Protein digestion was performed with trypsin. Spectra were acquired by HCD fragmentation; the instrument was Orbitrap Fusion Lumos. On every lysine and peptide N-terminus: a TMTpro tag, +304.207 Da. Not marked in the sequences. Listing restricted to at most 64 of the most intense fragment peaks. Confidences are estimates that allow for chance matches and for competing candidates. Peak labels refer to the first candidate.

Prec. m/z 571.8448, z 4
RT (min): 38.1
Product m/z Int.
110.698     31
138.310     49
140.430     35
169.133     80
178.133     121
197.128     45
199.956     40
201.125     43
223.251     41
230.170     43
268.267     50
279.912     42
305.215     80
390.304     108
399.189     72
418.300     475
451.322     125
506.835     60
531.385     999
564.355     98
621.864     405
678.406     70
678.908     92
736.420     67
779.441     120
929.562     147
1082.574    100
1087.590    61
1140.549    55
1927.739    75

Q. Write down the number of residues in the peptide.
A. 12 amino acid residues.

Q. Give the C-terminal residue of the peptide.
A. Lysine, symbol K.

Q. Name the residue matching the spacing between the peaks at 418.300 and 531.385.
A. Difference 113.085, in line with leucine or isoleucine (L/I) (residue mass 113.084).

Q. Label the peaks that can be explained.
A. 451.32 = y_1 +K, 506.84 = y_3²⁺ +KE, 564.36 = y_4²⁺ +D, 621.86 = y_5²⁺ +N[Deamidated], 678.41 = y_6²⁺ +I, 779.44 = y_8²⁺ +SD, 418.30 = b_1 +L, 531.39 = b_2 +I, 929.56 = b_6, 390.30 = a_1, 169.13 = int. PV-CO, 197.13 = int. PV, 399.19 = int. PVSD, 305.22 = cleaved tag, 678.91 = y_6²⁺ 13C

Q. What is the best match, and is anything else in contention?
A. {"LIPVSDIN[Deamidated]DKEK": "99%"}